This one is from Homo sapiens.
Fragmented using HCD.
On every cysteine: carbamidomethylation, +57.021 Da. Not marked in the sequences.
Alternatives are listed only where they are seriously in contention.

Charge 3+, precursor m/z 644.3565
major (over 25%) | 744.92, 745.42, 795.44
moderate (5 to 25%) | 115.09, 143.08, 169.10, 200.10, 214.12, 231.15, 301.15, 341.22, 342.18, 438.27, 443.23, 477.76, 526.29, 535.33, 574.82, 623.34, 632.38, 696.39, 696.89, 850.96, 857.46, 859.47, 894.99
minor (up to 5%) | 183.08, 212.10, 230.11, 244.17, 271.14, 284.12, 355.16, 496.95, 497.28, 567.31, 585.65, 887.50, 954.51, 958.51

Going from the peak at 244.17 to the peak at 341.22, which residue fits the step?
The step is 97.05; proline (P) has residue mass 97.05 and matches it.

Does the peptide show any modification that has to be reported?
No.

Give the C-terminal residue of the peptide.
K, that is, lysine.

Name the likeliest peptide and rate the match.
AAAQTPPRPGPPSAPPPPPK - confident

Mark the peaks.
244.17 -> y2; 341.22 -> y3; 438.27 -> y4; 535.33 -> y5; 632.38 -> y6; 887.50 -> y9; 696.39 -> y14++; 744.92 -> y15++; 795.44 -> y16++; 859.47 -> y17++; 894.99 -> y18++; 143.08 -> b2; 214.12 -> b3; 342.18 -> b4; 443.23 -> b5; 850.96 -> y17-NH3++; 115.09 -> a2; 169.10 -> internal AP; 200.10 -> internal AQ; 212.10 -> internal QT-H2O; 230.11 -> internal QT; 271.14 -> internal AAQ; 301.15 -> internal AQT; 696.89 -> y14++ isotope; 745.42 -> y15++ isotope

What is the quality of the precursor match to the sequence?
Theoretical m/z = 644.3548, thus error = +2.7 ppm.